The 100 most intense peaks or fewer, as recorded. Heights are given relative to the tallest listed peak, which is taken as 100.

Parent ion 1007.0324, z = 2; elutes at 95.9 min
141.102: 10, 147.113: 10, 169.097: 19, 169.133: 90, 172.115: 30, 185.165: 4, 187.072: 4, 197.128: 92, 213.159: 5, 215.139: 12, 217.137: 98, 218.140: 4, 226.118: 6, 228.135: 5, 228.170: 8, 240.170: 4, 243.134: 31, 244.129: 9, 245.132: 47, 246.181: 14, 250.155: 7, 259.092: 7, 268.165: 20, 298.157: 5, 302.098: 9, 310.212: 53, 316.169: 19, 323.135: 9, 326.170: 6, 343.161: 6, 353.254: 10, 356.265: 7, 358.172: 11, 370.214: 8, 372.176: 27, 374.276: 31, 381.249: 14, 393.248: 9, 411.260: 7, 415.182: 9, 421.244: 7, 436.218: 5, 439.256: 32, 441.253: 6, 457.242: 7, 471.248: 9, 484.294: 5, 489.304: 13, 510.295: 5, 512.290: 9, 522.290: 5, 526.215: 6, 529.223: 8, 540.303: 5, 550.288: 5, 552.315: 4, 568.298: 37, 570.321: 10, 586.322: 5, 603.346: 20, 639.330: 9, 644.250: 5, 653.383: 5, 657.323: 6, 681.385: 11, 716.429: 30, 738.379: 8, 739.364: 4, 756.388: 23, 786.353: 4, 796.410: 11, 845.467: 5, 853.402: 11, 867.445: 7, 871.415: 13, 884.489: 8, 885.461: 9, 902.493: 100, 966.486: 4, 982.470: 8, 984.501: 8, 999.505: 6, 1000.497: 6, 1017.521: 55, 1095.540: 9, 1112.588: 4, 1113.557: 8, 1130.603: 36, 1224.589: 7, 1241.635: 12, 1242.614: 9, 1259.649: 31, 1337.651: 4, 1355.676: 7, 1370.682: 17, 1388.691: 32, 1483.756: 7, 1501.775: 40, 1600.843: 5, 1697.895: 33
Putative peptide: MIAPVLEEIDGELNDKVK
How sure: confident
PTMs: none
Chemical formula: C88H149N21O30S
Mass error: +0.1 ppm
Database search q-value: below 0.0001
Source protein: Thioredoxin (trxA, A0A0B6AGM2)
Species: Priestia megaterium
Interpreted peaks:
* 141.102 = internal AP-CO
* 147.113 = y_1
* 169.097 = internal AP
* 169.133 = internal PV-CO
* 185.165 = internal VL-CO
* 187.072 = internal GE
* 197.128 = internal PV
* 213.159 = internal VL
* 215.139 = internal LE-CO
* 217.137 = a_2
* 218.140 = a_2 iso1
* 228.135 = internal LN
* 228.170 = y_2-H2O
* 243.134 = internal LE
* 244.129 = internal DK
* 245.132 = b_2
* 246.181 = y_2
* 259.092 = internal EE
* 268.165 = internal APV
* 298.157 = b_3-H2O
* 302.098 = internal DGE
* 310.212 = internal PVL
* 316.169 = b_3
* 343.161 = internal LND
* 356.265 = y_3-H2O
* 358.172 = internal NDK
* 372.176 = internal LEE
* 374.276 = y_3
* 381.249 = internal IAPV
* 415.182 = internal EIDG
* 439.256 = internal PVLE
* 457.242 = internal NDKV
* 471.248 = internal VLEE
* 484.294 = a_5
* 489.304 = y_4
* 512.290 = b_5
* 568.298 = internal PVLEE
* 586.322 = y_5-NH3
* 603.346 = y_5
* 681.385 = internal PVLEEI
* 716.429 = y_6
* 845.467 = y_7
* 884.489 = y_8-H2O
* 885.461 = y_8-NH3
* 902.493 = y_8
* 999.505 = y_9-H2O
* 1000.497 = y_9-NH3
* 1017.521 = y_9
* 1112.588 = y_10-H2O
* 1130.603 = y_10
* 1241.635 = y_11-H2O
* 1242.614 = y_11-NH3
* 1259.649 = y_11
* 1370.682 = y_12-H2O
* 1388.691 = y_12
* 1483.756 = y_13-H2O
* 1501.775 = y_13
* 1600.843 = y_14
* 1697.895 = y_15

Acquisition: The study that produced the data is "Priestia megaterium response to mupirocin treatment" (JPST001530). This sample is of Priestia megaterium NBRC 15308 = ATCC 14581 origin. Sample conditions: strain: NBRC 15308 (ATCC 14581). Enzyme used for proteolysis: trypsin. Analysis was carried out on Q Exactive.